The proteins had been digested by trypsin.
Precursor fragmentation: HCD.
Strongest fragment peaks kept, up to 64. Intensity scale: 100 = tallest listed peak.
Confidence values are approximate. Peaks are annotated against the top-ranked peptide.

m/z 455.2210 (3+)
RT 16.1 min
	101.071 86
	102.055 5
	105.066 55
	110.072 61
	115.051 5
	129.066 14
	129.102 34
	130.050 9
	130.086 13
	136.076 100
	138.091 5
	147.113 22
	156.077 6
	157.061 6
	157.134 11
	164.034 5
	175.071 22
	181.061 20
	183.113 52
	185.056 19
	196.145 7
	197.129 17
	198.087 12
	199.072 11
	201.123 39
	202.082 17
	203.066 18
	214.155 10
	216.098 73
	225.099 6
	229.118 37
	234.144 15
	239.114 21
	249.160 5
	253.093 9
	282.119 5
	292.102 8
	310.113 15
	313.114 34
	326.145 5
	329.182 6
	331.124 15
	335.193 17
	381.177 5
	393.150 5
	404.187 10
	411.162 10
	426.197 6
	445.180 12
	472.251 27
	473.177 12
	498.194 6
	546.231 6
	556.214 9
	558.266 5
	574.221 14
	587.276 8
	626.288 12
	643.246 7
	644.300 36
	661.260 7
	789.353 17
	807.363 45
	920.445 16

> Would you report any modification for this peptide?
No reportable modification.

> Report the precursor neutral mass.
1362.641 Da. Working: subtract the proton mass 1.00728 from the m/z, then multiply by 3.

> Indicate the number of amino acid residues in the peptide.
12 residues.

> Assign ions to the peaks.
y1 = 147.113 | y2 = 234.144 | y3 = 335.193 | y4 = 472.251 | y5 = 587.276 | y6 = 644.300 | y7 = 807.363 | y7^2 = 404.187 | y8 = 920.445 | b2 = 229.118 | y1-H2O = 129.102 | y1-NH3 = 130.086 | y6-H2O = 626.288 | y7-H2O = 789.353 | b4-H2O = 426.197 | a2 = 201.123 | internal-GDH = 310.113 | internal-DSQ-H2O = 313.114 | internal-HTS = 326.145 | internal-SQI = 329.182 | internal-DSQ = 331.124 | internal-GDHT = 411.162 | internal-YGDH = 473.177 | Q immonium = 101.071 | H immonium = 110.072 | Y immonium = 136.076

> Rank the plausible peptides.
LDSQIYGDHTSK 99%